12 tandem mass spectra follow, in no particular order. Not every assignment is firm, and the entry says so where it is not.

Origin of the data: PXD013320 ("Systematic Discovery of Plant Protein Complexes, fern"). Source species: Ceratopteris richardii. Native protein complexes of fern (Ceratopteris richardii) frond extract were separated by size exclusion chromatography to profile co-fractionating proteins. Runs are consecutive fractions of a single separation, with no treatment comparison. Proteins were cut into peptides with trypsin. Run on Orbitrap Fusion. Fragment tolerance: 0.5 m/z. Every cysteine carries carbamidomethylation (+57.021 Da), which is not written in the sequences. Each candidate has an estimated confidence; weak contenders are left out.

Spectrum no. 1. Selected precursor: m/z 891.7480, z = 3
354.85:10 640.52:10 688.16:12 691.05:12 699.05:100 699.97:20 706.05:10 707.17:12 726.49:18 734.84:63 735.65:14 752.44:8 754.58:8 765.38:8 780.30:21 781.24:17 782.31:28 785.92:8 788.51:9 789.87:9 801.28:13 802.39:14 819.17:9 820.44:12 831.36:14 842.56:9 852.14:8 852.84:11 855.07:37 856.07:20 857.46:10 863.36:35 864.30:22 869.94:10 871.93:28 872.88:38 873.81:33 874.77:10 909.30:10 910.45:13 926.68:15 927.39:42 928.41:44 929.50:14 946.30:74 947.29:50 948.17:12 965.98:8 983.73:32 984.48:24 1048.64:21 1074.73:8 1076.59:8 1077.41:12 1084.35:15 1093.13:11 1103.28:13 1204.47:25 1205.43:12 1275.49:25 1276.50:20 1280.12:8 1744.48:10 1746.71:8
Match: STDTTAELQEQAPENEPITEDPQK with an M+2 precursor (0.80); or STDTTAELQEQAPENEPITEDPQ(deam)K with an M+1 precursor (0.05)
The extra dalton could be deamidation or an isotope peak.
Source protein: Uncharacterized protein (KP509_34G055000, A0A8T2QK62) | Residues: 1393-1416
Peak assignments (first sequence): {"688.16": "b7-H2O", "699.05": "y12^2", "706.05": "b7", "734.84": "y13^2", "801.28": "b8-H2O", "819.17": "b8", "863.36": "y15^2", "872.88": "b16^2", "909.30": "y8-H2O", "910.45": "y8-NH3", "926.68": "y16^2", "927.39": "y8", "983.73": "y17^2", "1076.59": "b10", "1093.13": "b20^2", "1204.47": "b11", "1205.43": "b11 M+1", "1275.49": "b12", "1276.50": "b12 M+1", "1744.48": "b16"}

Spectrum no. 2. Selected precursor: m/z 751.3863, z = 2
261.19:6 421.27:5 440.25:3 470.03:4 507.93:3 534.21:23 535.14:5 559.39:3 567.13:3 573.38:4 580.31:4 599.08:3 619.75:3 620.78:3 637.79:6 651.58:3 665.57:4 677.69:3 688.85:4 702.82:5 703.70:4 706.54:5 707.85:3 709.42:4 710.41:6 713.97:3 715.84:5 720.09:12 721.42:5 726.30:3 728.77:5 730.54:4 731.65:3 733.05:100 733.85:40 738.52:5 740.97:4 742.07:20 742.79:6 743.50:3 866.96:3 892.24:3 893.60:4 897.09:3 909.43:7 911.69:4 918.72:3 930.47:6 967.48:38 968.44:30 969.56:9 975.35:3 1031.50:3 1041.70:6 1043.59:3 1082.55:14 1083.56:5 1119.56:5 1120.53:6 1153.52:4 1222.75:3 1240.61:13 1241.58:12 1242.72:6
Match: IM(ox)SADPPDVVEALK with an M+1 precursor (0.99)
Molecular formula: C65H109N15O23S | Source protein: assimilatory sulfite reductase (ferredoxin) (KP509_16G077400, A0A8T2T4Q0) | Residues: 233-246
Peak assignments: {"261.19": "b2", "534.21": "b5", "535.14": "b5 M+1", "559.39": "y5", "620.78": "y12^2", "710.41": "b7-H2O", "742.07": "precursor-H2O^2", "967.48": "y9", "968.44": "y9 M+1", "1082.55": "y10", "1083.56": "y10 M+1", "1240.61": "y12", "1241.58": "b12", "1242.72": "b12 M+1"}

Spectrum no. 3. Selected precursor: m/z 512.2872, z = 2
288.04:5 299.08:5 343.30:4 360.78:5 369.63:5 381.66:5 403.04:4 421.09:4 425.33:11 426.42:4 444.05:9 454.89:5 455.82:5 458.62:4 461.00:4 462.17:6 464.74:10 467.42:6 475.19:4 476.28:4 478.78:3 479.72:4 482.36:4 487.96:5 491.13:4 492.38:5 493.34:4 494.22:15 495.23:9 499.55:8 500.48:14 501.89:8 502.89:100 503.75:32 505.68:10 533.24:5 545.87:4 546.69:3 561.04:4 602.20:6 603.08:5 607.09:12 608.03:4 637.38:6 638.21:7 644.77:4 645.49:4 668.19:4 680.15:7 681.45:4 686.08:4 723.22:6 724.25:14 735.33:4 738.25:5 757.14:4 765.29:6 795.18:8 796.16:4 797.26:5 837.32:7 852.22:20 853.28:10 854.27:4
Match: VASYVSQLR with an M+1 precursor (0.99)
Molecular formula: C45H75N13O14
Peak assignments: {"288.04": "y2", "403.04": "b4-H2O", "421.09": "b4", "502.89": "precursor-H2O^2", "602.20": "y5", "607.09": "b6", "608.03": "b6 M+1", "735.33": "b7", "765.29": "y6", "852.22": "y7", "853.28": "y7 M+1"}

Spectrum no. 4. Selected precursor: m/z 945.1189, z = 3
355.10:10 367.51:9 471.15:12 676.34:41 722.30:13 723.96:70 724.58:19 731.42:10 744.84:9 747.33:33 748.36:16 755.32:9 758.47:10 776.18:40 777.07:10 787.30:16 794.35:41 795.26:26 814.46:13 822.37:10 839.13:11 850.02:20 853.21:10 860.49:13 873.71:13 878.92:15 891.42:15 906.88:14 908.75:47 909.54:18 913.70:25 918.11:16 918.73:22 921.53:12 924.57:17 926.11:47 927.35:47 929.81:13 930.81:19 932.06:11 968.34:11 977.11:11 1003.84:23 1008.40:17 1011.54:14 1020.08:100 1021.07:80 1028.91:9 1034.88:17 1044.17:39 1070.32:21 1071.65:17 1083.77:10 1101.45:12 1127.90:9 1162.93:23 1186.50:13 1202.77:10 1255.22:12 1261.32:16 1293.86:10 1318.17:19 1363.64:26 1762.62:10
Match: TM(ox)STAASGAPPSIAEEEDPNLAPVAYAR with an M+1 precursor (0.90)
Molecular formula: C120H190N32O45S | Source protein: Saccharopine dehydrogenase NADP binding domain-containing protein (KP509_19G051700, A0A8T2SK55) | Residues: 252-279
Peak assignments: {"676.34": "y6", "747.33": "y7", "748.36": "y7 M+1", "776.18": "b9-H2O", "777.07": "b9-H2O M+1", "787.30": "y14^2", "794.35": "b9", "795.26": "b9 M+1", "860.49": "y8", "891.42": "b10", "929.81": "b19^2", "1020.08": "y19^2", "1071.65": "y10", "1127.90": "y22^2 or b23^2", "1162.93": "y23^2", "1186.50": "y11"}

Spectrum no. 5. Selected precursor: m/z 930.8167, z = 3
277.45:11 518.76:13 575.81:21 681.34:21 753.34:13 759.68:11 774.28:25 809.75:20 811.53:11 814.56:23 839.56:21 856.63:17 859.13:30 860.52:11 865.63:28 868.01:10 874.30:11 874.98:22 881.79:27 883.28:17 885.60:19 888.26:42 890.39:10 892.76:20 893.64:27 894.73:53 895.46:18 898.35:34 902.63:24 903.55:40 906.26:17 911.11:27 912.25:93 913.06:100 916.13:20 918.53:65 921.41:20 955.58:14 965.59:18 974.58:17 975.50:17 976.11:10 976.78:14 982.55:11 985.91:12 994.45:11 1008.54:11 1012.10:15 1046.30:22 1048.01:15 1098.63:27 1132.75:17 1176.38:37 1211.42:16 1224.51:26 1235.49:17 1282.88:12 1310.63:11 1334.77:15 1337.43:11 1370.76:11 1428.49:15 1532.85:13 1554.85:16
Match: GAPPPPPPGPPPPPPQLTAVSSASSSGSTR with an M+2 precursor (0.35)
Peak assignments: {"681.34": "y7", "759.68": "y16-H2O^2", "839.56": "y9", "865.63": "b10 or y18^2", "1008.54": "y11-NH3", "1132.75": "b25-H2O^2", "1176.38": "b26-H2O^2 or y25-H2O^2", "1310.63": "y14"}

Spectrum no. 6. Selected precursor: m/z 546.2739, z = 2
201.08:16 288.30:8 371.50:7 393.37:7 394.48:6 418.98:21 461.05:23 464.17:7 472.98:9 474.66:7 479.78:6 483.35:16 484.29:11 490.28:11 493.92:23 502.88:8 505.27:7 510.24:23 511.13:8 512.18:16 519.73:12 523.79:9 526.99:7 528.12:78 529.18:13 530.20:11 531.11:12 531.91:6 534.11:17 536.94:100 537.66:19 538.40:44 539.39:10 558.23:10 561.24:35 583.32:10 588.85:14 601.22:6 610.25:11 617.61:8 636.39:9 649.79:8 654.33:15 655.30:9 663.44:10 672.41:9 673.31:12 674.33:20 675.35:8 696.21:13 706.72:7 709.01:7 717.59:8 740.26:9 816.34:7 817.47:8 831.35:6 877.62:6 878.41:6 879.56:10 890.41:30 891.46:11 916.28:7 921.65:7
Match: SLSEIAAEDR with an M+1 precursor (0.99)
Molecular formula: C44H75N13O19 | Source protein: Protein translocase subunit SecA (KP509_02G067600, A0A8T2V6N6) | Residues: 666-675
Peak assignments: {"201.08": "b2", "490.28": "y4", "512.18": "b5-H2O", "536.94": "precursor-H2O^2", "561.24": "y5", "583.32": "b6-H2O", "601.22": "b6", "654.33": "b7-H2O", "672.41": "b7", "674.33": "y6", "675.35": "y6 M+1", "890.41": "y8", "891.46": "y8 M+1", "916.28": "b9"}

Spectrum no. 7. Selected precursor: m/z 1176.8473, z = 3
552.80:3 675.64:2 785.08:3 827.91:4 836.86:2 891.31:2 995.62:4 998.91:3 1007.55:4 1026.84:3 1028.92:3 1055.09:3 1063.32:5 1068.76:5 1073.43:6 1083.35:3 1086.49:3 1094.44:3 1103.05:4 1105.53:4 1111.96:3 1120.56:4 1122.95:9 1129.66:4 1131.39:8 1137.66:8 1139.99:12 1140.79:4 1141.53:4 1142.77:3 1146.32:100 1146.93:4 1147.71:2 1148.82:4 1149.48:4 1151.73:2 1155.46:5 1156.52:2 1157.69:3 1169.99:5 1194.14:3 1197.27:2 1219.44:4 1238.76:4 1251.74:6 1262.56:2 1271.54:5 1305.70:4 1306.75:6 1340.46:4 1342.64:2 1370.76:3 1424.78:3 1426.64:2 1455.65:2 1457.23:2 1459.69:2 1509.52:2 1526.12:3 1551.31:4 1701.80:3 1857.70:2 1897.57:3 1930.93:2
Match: YGLVDHAETSPVADPTGFDSYSPDDQAAEETDK with an M+1 precursor (0.90)
Molecular formula: C151H219N37O61 | Source protein: Uncharacterized protein (KP509_34G032800, A0A8T2QK43) | Residues: 275-307
Peak assignments: {"891.31": "y8", "1073.43": "b10", "1094.44": "y20^2", "1111.96": "b21^2", "1146.32": "b22-H2O^2", "1155.46": "b22^2", "1271.54": "y24^2", "1305.70": "y12", "1455.65": "b14"}

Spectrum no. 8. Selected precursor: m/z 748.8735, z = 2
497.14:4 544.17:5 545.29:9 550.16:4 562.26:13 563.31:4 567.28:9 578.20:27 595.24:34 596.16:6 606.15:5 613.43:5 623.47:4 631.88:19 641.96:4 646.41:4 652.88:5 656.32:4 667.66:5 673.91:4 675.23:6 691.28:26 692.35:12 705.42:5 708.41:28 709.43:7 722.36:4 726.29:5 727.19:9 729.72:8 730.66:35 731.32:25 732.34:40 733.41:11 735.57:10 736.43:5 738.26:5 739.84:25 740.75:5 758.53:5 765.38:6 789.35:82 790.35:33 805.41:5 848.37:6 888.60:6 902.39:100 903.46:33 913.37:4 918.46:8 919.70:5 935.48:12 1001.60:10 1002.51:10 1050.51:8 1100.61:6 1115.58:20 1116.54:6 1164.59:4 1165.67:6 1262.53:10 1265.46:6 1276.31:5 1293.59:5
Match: YAFNVLGGLDNEGK (0.99)
Molecular formula: C67H101N17O22 | Source protein: Proteasome subunit beta (KP509_24G072400, A0A8T2RYJ1) | Residues: 107-120
Peak assignments: {"544.17": "y5-H2O", "545.29": "y5-NH3", "562.26": "y5", "563.31": "y5 M+1", "567.28": "a5", "578.20": "b5-NH3", "595.24": "b5", "596.16": "b5 M+1", "631.88": "y12^2", "675.23": "y6", "691.28": "b6-NH3", "692.35": "b6-NH3 M+1", "708.41": "b6", "709.43": "b6 M+1", "732.34": "y7", "733.41": "y7 M+1", "739.84": "precursor-H2O^2", "765.38": "b7", "789.35": "y8", "790.35": "y8 M+1", "805.41": "b8-NH3", "902.39": "y9", "903.46": "y9 M+1", "918.46": "b9-NH3", "935.48": "b9", "1001.60": "y10", "1050.51": "b10", "1115.58": "y11", "1116.54": "y11 M+1", "1164.59": "b11", "1262.53": "y12", "1293.59": "b12"}

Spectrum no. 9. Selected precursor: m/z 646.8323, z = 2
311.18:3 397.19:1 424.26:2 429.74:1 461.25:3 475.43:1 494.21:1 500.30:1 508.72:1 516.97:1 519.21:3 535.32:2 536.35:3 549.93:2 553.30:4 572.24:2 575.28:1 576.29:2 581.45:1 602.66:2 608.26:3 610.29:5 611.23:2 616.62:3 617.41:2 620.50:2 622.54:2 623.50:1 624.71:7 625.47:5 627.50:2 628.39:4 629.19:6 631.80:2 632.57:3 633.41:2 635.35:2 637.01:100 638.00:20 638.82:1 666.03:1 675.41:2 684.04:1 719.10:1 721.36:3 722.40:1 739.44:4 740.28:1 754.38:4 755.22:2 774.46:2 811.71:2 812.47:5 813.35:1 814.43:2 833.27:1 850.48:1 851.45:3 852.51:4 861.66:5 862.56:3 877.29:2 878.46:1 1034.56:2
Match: EQALELFAENK with an M+1 precursor (0.75)
Peak assignments: {"311.18": "b3-H2O", "424.26": "b4-H2O", "461.25": "y4", "553.30": "b5-H2O", "608.26": "y5", "637.01": "precursor-H2O^2", "721.36": "y6", "722.40": "y6 M+1"}

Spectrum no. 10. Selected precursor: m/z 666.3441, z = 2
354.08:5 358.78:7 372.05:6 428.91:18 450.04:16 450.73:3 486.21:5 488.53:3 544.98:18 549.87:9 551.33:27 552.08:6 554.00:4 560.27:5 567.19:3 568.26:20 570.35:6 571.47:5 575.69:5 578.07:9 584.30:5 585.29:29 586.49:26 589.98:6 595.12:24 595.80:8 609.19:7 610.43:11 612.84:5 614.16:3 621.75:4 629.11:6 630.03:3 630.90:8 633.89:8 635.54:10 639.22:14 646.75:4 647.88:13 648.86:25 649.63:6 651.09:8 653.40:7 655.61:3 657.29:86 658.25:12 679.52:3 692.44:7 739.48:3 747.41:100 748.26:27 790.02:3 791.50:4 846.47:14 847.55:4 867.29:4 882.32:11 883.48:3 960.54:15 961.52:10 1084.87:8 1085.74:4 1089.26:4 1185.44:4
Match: AATQNVPTVSDTK (0.99)
Molecular formula: C55H94N16O22 | Source protein: Uncharacterized protein (KP509_09G053600, A0A8T2U4Q9) | Residues: 64-76
Peak assignments: {"354.08": "b4-H2O", "372.05": "b4", "486.21": "b5", "544.98": "y10^2", "567.19": "b6-H2O", "568.26": "b6-NH3", "585.29": "b6", "630.90": "y12^2", "657.29": "precursor-H2O^2", "747.41": "y7", "748.26": "y7 M+1", "846.47": "y8", "847.55": "y8 M+1", "882.32": "b9", "883.48": "b9 M+1", "960.54": "y9", "961.52": "y9 M+1", "1185.44": "b12"}

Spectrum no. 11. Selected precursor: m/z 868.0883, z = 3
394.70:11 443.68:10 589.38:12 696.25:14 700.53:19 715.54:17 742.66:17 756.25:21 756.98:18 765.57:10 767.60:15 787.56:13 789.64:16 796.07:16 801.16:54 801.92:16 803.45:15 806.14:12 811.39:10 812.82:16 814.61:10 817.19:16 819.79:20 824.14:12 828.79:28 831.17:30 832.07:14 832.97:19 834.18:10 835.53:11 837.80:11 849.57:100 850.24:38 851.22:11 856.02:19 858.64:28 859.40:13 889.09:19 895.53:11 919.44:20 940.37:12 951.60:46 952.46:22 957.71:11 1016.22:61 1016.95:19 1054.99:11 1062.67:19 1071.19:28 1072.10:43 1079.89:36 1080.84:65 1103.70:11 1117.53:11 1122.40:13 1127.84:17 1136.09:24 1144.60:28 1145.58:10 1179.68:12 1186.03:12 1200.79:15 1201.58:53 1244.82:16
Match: LSLEQENASFNILHDTEAEQQGK with an M+1 precursor (0.98)
Molecular formula: C110H173N31O42 | Source protein: Uncharacterized protein (KP509_34G055000, A0A8T2QK62) | Residues: 8299-8321
Peak assignments: {"589.38": "y5", "700.53": "b6", "801.16": "y21^3", "951.60": "y17^2", "1016.22": "y18^2", "1062.67": "b19-H2O^2", "1079.89": "y19^2", "1144.60": "y20^2", "1244.82": "y22^2"}

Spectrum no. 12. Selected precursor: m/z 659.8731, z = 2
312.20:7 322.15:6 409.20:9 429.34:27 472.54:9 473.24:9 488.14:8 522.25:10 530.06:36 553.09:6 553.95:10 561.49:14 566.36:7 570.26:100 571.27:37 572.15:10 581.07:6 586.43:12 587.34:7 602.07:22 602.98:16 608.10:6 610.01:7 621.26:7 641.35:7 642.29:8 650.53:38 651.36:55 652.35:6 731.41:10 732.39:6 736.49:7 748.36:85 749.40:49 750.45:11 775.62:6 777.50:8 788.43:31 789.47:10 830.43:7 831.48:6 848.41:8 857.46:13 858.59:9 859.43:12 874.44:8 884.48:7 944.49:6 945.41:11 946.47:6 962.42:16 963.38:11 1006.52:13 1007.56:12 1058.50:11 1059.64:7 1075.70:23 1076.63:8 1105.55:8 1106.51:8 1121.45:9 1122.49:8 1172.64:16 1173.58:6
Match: VIVFAGSPITADK with an M+1 precursor (0.65)
Peak assignments: {"312.20": "b3", "530.06": "b5", "610.01": "y12^2", "650.53": "precursor-H2O^2", "731.41": "y7", "788.43": "y8", "789.47": "y8 M+1", "859.43": "y9", "884.48": "b9", "1006.52": "y10", "1105.55": "y11"}